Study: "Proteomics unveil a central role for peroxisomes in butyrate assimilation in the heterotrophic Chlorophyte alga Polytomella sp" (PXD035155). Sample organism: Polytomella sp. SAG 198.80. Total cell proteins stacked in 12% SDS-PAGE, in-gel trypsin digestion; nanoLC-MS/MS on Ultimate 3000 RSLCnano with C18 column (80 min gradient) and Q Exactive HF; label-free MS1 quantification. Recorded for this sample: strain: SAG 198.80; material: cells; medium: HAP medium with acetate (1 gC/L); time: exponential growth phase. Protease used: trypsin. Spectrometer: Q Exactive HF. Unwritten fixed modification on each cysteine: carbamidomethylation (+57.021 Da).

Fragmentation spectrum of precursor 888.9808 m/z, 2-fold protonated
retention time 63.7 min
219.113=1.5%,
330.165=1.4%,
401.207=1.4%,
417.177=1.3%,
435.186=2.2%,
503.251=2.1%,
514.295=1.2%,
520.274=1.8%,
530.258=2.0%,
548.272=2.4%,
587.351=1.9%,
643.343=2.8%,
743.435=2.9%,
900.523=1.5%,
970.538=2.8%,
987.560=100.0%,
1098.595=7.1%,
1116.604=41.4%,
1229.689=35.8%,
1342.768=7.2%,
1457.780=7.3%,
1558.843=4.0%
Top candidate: AFTDLLEPFGVLEVAR (99%)
Modified residues: none
Error: +0.7 ppm
Matched intensity: 97%
Cleavages seen: 8 of 15
Protein: Acetolactate synthase small subunit (A6XGU4)
Precursor neutral mass: 1775.947 Da
Residues the ladder does not order: A1-F2, P8-F9, G10-V11, L12-R16
Fragment matches:
| m/z | ion |
|---|---|
| 219.11 | b2 |
| 330.17 | int. TDL |
| 417.18 | b4-H2O |
| 435.19 | b4 |
| 520.27 | a5 |
| 530.26 | b5-H2O |
| 548.27 | b5 |
| 587.35 | y5 |
| 643.34 | b6-H2O |
| 743.44 | y7 |
| 970.54 | y9-NH3 |
| 987.56 | y9 |
| 1098.60 | y10-H2O |
| 1116.60 | y10 |
| 1229.69 | y11 |
| 1342.77 | y12 |
| 1457.78 | y13 |
| 1558.84 | y14 |